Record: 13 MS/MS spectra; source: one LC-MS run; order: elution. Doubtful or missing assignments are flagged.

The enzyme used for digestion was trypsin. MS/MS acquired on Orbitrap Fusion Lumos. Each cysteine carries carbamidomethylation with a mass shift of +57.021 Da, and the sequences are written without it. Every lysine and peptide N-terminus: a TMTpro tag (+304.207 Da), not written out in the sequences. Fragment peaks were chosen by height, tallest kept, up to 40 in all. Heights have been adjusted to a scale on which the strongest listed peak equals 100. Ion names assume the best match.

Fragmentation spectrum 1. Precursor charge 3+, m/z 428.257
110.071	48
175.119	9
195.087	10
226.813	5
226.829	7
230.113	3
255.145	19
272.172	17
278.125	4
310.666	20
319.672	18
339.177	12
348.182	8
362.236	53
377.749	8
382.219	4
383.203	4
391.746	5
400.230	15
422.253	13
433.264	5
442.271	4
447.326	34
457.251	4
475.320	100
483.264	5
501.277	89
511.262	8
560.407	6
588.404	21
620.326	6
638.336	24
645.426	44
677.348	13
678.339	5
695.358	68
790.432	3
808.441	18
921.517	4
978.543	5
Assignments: 475.320 [b(2)], 501.277 [y(4)], 695.358 [y(6)], 362.236 [b(1)], 110.071 [H immonium], 645.426 [b(4)], 447.326 [a(2)], 638.336 [y(5)], 588.404 [b(3)], 310.666 [y(5)-H2O++], 255.145 [y(2)-NH3], 319.672 [y(5)++], 808.441 [y(7)], 272.172 [y(2)], 400.230 [y(3)], 422.253 [parent-H2O+++], 677.348 [y(6)-H2O], 339.177 [y(6)-H2O++], 195.087 [internal GH], 175.119 [y(1)], 348.182 [y(6)++], 620.326 [y(5)-H2O], 560.407 [a(3)], 433.264 [b(6)-H2O++], 483.264 [y(4)-H2O], 391.746 [b(5)++], 383.203 [y(3)-NH3], 442.271 [b(6)++], 382.219 [y(3)-H2O], 921.517 [y(8)], 790.432 [y(7)-H2O], 230.113 [internal TQ]
Top hit: GLIGHTQPR 0.99
Monoisotopic mass: 1281.7478 Da
Bond coverage: 8 of 8
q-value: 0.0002

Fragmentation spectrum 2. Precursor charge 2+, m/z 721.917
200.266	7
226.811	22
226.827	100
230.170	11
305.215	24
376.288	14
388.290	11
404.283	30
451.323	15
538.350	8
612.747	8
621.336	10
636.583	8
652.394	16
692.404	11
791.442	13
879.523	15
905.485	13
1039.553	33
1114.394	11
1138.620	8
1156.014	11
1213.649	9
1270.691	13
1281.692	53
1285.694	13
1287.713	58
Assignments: 1039.553 [y(7)], 404.283 [b(1)], 305.215 [cleaved tag], 652.394 [y(3)], 451.323 [y(1)], 879.523 [y(6)], 376.288 [a(1)], 791.442 [b(5)], 905.485 [b(6)], 621.336 [b(3)], 538.350 [y(2)]
Top hit: VCGVANSK 0.99
Monoisotopic mass: 1441.8208 Da
Bond coverage: 6 of 7
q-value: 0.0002

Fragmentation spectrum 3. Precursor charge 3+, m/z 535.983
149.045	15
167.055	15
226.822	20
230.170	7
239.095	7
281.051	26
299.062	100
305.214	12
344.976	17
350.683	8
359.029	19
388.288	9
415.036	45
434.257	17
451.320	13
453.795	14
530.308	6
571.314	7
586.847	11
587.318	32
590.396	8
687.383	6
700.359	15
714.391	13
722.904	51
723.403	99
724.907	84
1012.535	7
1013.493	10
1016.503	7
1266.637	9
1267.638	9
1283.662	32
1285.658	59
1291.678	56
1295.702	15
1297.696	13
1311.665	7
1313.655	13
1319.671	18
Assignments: 434.257 [b(1)], 700.359 [b(3)], 453.795 [y(4)++], 451.320 [y(1)], 305.214 [cleaved tag], 586.847 [y(6)++], 590.396 [y(2)-NH3], 350.683 [b(3)++], 571.314 [b(2)], 530.308 [parent-NH3+++]
Top hit: EHEWLRK 0.90
Monoisotopic mass: 1604.9284 Da
Bond coverage: 4 of 6
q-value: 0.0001

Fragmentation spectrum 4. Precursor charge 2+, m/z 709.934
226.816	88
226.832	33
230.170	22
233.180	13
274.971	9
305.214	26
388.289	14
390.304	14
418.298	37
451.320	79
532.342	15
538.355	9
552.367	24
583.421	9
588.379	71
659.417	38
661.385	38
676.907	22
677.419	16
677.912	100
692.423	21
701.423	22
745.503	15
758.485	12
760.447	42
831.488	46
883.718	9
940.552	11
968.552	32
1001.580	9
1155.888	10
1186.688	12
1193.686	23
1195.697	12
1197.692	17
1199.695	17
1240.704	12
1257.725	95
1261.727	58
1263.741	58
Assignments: 451.320 [y(1)], 588.379 [y(2)], 831.488 [b(5)], 760.447 [b(4)], 661.385 [b(3)], 659.417 [y(3)], 418.298 [b(1)], 968.552 [b(6)], 305.214 [cleaved tag], 701.423 [parent-NH3++], 532.342 [b(2)], 390.304 [a(1)], 758.485 [y(4)], 940.552 [a(6)]
Top hit: LNEVAHK 0.99
Monoisotopic mass: 1417.8538 Da
Bond coverage: 6 of 6
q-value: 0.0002

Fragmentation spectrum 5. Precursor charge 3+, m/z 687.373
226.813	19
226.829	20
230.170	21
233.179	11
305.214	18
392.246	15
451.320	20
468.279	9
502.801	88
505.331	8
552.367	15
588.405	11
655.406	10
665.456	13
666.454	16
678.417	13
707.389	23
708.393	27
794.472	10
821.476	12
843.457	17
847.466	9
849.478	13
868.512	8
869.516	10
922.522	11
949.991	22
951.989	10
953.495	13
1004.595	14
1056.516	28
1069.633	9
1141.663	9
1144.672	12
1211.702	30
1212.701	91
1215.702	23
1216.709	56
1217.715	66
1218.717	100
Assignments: 502.801 [y(5)++], 1056.516 [b(7)], 305.214 [cleaved tag], 1004.595 [y(5)], 468.279 [b(1)]
Top hit: YGISTDDPNKWR 0.60; something else 0.40

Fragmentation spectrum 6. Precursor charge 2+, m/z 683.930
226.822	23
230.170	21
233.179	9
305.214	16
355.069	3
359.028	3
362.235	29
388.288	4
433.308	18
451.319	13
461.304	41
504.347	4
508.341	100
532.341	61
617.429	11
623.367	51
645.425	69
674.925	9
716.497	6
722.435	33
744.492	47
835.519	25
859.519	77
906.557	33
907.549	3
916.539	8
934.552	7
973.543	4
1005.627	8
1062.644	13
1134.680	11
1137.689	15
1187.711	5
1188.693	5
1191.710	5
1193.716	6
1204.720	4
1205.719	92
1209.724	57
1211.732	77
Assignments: 508.341 [y(2)], 859.519 [b(6)], 645.425 [b(4)], 532.341 [b(3)], 623.367 [y(3)], 744.492 [b(5)], 461.304 [b(2)], 906.557 [y(6)], 722.435 [y(4)], 362.235 [b(1)], 835.519 [y(5)], 433.308 [a(2)], 305.214 [cleaved tag], 451.319 [y(1)], 617.429 [a(4)], 674.925 [parent-H2O++], 1005.627 [y(7)], 916.539 [b(7)], 716.497 [a(5)], 504.347 [a(3)]
Top hit: GVALVDGK 0.99
Monoisotopic mass: 1365.8477 Da
Bond coverage: 7 of 7
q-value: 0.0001

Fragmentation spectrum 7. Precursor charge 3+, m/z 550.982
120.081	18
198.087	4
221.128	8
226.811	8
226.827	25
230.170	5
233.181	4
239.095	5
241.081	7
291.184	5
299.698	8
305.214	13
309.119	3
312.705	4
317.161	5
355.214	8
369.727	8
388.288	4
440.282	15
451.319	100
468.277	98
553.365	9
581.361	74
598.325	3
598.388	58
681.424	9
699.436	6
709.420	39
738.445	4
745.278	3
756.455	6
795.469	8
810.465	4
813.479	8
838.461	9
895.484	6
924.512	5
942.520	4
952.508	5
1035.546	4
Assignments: 451.319 [y(1)], 468.277 [b(1)], 581.361 [b(2)], 598.388 [y(2)], 709.420 [b(3)], 120.081 [F immonium], 440.282 [a(1)], 305.214 [cleaved tag], 681.424 [a(3)], 838.461 [b(4)], 553.365 [a(2)], 299.698 [y(2)++], 813.479 [y(5)], 795.469 [y(5)-H2O], 369.727 [y(4)-H2O++], 756.455 [y(4)], 699.436 [y(3)], 895.484 [b(5)], 952.508 [b(6)], 924.512 [y(6)-H2O], 291.184 [y(2)-NH3++], 1035.546 [b(7)-H2O], 738.445 [y(4)-H2O], 810.465 [a(4)], 942.520 [y(6)]
Top hit: YLQEGGTFK 0.99
Monoisotopic mass: 1649.9274 Da
Bond coverage: 8 of 8
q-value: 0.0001

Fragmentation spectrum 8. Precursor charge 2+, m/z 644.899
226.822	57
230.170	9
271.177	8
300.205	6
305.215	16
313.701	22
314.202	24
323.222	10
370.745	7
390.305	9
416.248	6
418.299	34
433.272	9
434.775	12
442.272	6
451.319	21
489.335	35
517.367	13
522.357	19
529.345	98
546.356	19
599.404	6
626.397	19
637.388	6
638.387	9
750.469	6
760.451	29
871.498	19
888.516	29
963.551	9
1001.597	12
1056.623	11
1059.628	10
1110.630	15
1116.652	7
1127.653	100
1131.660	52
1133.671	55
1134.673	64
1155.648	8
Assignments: 529.345 [y(5)], 418.299 [b(1)], 760.451 [b(4)], 888.516 [b(6)], 871.498 [y(8)], 305.215 [cleaved tag], 517.367 [b(2)], 1001.597 [b(7)], 390.305 [a(1)], 271.177 [y(2)-NH3]
Top hit: LVQDAGIIR 0.99
Monoisotopic mass: 1287.7835 Da
Bond coverage: 5 of 8
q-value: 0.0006

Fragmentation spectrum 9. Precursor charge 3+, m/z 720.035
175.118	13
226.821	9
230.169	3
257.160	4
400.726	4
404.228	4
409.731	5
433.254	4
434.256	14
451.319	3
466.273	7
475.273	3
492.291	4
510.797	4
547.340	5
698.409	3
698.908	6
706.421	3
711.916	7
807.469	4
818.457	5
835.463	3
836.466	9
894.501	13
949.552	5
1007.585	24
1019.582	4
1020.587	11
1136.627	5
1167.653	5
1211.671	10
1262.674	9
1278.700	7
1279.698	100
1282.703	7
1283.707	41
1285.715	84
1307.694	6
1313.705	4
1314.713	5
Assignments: 175.118 [y(1)]
Top hit: HLISEATNYVAADYMR 0.60; something else 0.40
Apparently also in the isolation window: EISTTIAFVR (2+), giving 492.291 [y(4)], 547.340 [b(2)], 706.421 [y(6)], 807.469 [y(7)], 836.466 [b(5)], 894.501 [y(8)], 949.552 [b(6)], 1007.585 [y(9)], 1020.587 [b(7)], 1167.653 [b(8)]

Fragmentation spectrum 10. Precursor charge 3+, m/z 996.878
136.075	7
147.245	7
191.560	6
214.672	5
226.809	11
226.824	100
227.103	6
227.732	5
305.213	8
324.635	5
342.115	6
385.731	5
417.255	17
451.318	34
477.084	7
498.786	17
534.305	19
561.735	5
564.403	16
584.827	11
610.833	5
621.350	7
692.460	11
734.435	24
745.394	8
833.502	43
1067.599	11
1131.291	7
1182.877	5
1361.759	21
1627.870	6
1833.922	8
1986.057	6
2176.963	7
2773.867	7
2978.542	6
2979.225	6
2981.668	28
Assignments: 833.502 [b(6)], 451.318 [y(1)], 734.435 [b(5)], 1361.759 [y(9)], 564.403 [y(2)], 1067.599 [b(8)], 692.460 [y(3)], 305.213 [cleaved tag], 136.075 [Y immonium], 621.350 [b(4)], 1627.870 [b(13)]
Top hit: TGGTLVYATCSVLPEENSLQIK 0.90
Monoisotopic mass: 2987.6135 Da
Bond coverage: 8 of 21
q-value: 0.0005

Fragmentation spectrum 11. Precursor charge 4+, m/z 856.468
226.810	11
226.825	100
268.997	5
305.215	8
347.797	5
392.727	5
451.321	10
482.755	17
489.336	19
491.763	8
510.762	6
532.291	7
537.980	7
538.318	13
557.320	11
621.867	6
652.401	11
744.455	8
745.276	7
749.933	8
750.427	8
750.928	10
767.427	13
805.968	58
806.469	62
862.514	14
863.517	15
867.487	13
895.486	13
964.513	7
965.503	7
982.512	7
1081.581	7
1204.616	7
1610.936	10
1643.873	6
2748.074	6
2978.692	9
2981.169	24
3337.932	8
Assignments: 806.469 [y(11)++ M+1], 805.968 [y(11)++], 489.336 [b(2)], 862.514 [y(12)++], 867.487 [y(7)], 767.427 [b(4)], 895.486 [b(5)], 557.320 [y(4)], 652.401 [b(3)], 1610.936 [y(11)], 744.455 [internal PDVK], 305.215 [cleaved tag], 982.512 [b(6)], 964.513 [b(6)-H2O], 1081.581 [b(7)]
Top hit: AIYDQSVESDSSLIPDVKPNVPWVR 0.90
Monoisotopic mass: 3421.8379 Da
Bond coverage: 10 of 24
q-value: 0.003

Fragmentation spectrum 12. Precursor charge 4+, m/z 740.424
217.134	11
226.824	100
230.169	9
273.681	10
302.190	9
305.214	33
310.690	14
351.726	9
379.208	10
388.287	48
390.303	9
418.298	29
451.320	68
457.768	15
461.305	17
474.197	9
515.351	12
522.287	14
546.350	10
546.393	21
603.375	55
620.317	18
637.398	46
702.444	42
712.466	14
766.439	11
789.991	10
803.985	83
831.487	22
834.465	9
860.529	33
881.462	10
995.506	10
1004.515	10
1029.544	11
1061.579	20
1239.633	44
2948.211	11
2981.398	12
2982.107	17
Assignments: 803.985 [b(9)++], 451.320 [y(1)], 603.375 [b(3)], 637.398 [y(2)], 1239.633 [y(7)], 702.444 [b(4)], 305.214 [cleaved tag], 860.529 [b(10)++], 418.298 [b(1)], 831.487 [b(5)], 546.393 [internal LK], 1061.579 [b(7)], 620.317 [y(7)++], 310.690 [y(2)-NH3++], 766.439 [y(3)], 546.350 [b(2)], 881.462 [y(4)], 995.506 [y(5)], 390.303 [a(1)], 474.197 [internal PFND]
Top hit: IQGVETELKIPFNDEWK 0.99
Monoisotopic mass: 2957.6684 Da
Bond coverage: 13 of 16
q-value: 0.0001

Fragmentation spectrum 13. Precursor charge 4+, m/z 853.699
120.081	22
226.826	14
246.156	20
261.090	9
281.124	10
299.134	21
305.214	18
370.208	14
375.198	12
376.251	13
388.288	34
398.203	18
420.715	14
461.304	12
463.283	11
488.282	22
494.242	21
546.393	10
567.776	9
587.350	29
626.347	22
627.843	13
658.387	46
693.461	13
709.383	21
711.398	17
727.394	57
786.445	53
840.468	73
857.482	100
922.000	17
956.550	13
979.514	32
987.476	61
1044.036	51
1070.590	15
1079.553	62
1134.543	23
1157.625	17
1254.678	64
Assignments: 857.482 [y(8)], 840.468 [b(9)++], 1254.678 [y(12)], 1079.553 [b(13)++], 987.476 [b(6)], 727.394 [b(4)], 786.445 [y(7)], 1044.036 [b(12)++], 658.387 [y(6)], 979.514 [b(11)++], 587.350 [y(5)], 1134.543 [b(7)], 120.081 [F immonium], 488.282 [y(4)], 626.347 [b(3)], 709.383 [b(4)-H2O], 299.134 [internal PSN], 246.156 [y(2)], 398.203 [internal PSNV], 305.214 [cleaved tag], 711.398 [internal KYD], 1157.625 [y(11)], 922.000 [b(10)++], 1070.590 [y(10)], 370.208 [internal VAQA], 693.461 [internal FLK], 376.251 [b(1)], 956.550 [y(9)], 627.843 [y(12)++], 375.198 [y(3)], 463.283 [b(2)], 281.124 [internal PSN-H2O], 546.393 [internal LK], 261.090 [internal ME]
Top hit: ASYTMEFLKYDEAPSNVAQAVIEAR 0.99
Monoisotopic mass: 3410.7677 Da
Bond coverage: 21 of 24
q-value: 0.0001